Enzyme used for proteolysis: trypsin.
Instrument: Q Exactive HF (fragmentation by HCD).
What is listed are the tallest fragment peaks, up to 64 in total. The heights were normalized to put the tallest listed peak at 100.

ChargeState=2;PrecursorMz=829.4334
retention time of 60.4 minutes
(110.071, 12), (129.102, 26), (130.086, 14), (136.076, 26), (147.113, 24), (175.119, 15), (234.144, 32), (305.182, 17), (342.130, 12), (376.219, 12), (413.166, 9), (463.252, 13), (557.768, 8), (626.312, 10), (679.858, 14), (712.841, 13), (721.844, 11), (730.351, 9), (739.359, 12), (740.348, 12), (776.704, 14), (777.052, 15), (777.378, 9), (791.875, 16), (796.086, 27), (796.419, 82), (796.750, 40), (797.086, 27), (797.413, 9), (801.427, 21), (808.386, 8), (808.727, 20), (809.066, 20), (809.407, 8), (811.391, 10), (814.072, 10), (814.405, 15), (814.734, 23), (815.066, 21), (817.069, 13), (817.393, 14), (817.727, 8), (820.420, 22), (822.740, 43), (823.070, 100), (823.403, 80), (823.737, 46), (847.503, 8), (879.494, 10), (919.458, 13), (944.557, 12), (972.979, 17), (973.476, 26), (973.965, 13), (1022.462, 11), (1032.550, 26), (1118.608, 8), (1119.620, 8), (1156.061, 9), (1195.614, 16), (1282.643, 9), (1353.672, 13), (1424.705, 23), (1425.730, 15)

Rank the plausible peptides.
GIEGRYATALYSAASK (99%)

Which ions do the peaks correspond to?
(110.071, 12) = unknown, (129.102, 26) = y1-H2O, (130.086, 14) = y1-NH3, (136.076, 26) = Y immonium, (147.113, 24) = y1, (175.119, 15) = unknown, (234.144, 32) = y2, (305.182, 17) = y3, (342.130, 12) = unknown, (376.219, 12) = y4, (413.166, 9) = unknown, (463.252, 13) = y5, (557.768, 8) = unknown, (626.312, 10) = y6, (679.858, 14) = y13^2, (712.841, 13) = unknown, (721.844, 11) = unknown, (730.351, 9) = b7-NH3, (739.359, 12) = unknown, (740.348, 12) = unknown, (776.704, 14) = unknown, (777.052, 15) = unknown, (777.378, 9) = unknown, (791.875, 16) = unknown, (796.086, 27) = unknown, (796.419, 82) = unknown, (796.750, 40) = unknown, (797.086, 27) = unknown, (797.413, 9) = unknown, (801.427, 21) = unknown, (808.386, 8) = unknown, (808.727, 20) = unknown, (809.066, 20) = unknown, (809.407, 8) = unknown, (811.391, 10) = unknown, (814.072, 10) = unknown, (814.405, 15) = unknown, (814.734, 23) = unknown, (815.066, 21) = unknown, (817.069, 13) = unknown, (817.393, 14) = unknown, (817.727, 8) = unknown, (820.420, 22) = precursor-H2O^2, (822.740, 43) = unknown, (823.070, 100) = unknown, (823.403, 80) = unknown, (823.737, 46) = unknown, (847.503, 8) = unknown, (879.494, 10) = unknown, (919.458, 13) = b9, (944.557, 12) = unknown, (972.979, 17) = unknown, (973.476, 26) = unknown, (973.965, 13) = unknown, (1022.462, 11) = unknown, (1032.550, 26) = b10, (1118.608, 8) = unknown, (1119.620, 8) = unknown, (1156.061, 9) = unknown, (1195.614, 16) = b11, (1282.643, 9) = b12, (1353.672, 13) = b13, (1424.705, 23) = b14, (1425.730, 15) = unknown

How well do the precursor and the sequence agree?
The calculated value is m/z 829.4308, and the resulting error is +3.1 ppm.

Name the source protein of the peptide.
ATP synthase peripheral stalk subunit OSCP, mitochondrial (Atp5po, Q9DB20), residues 36 to 51.

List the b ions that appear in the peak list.
b9, b10, b11, b12, b13 and b14.

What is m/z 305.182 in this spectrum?
The identity of the m/z 305.182 peak is y3: the last 3 residues (ASK), charge 1+.